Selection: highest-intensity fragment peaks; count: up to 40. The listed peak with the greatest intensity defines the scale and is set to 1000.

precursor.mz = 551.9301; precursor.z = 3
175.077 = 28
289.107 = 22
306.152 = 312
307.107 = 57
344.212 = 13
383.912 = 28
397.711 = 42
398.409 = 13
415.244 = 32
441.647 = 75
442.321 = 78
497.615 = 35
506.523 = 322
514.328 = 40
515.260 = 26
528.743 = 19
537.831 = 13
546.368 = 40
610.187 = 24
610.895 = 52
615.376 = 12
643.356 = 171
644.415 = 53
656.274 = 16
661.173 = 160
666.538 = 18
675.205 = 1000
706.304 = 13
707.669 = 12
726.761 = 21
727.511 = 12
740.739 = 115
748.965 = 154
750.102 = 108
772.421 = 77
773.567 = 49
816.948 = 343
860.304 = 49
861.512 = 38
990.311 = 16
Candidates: {"(tmt)-NAVEEYVYEMR, carrying a sodium ion in place of a proton (+21.982 Da) at an undetermined site": "90%"}
Source protein: Heat shock 70 kDa protein 4 (HSPA4, P34932); Organism: Homo sapiens
Fragment assignments:
175.077 = 28 unassigned
289.107 = 22 unassigned
306.152 = 312 y(2)
307.107 = 57 unassigned
344.212 = 13 b(1)
383.912 = 28 unassigned
397.711 = 42 unassigned
398.409 = 13 unassigned
415.244 = 32 b(2)
441.647 = 75 unassigned
442.321 = 78 unassigned
497.615 = 35 unassigned
506.523 = 322 unassigned
514.328 = 40 b(3)
515.260 = 26 unassigned
528.743 = 19 unassigned
537.831 = 13 unassigned
546.368 = 40 unassigned
610.187 = 24 unassigned
610.895 = 52 unassigned
615.376 = 12 unassigned
643.356 = 171 b(4)
644.415 = 53 unassigned
656.274 = 16 unassigned
661.173 = 160 unassigned
666.538 = 18 unassigned
675.205 = 1000 unassigned
706.304 = 13 unassigned
707.669 = 12 unassigned
726.761 = 21 unassigned
727.511 = 12 unassigned
740.739 = 115 unassigned
748.965 = 154 unassigned
750.102 = 108 unassigned
772.421 = 77 unassigned
773.567 = 49 unassigned
816.948 = 343 unassigned
860.304 = 49 unassigned
861.512 = 38 unassigned
990.311 = 16 unassigned

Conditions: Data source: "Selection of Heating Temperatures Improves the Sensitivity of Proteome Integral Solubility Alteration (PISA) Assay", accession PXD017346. The sample analysed here came from Homo sapiens. Sample details: material: cell line lysate. The enzyme used for digestion was trypsin. Fragmentation by CID; spectra measured on Orbitrap Fusion.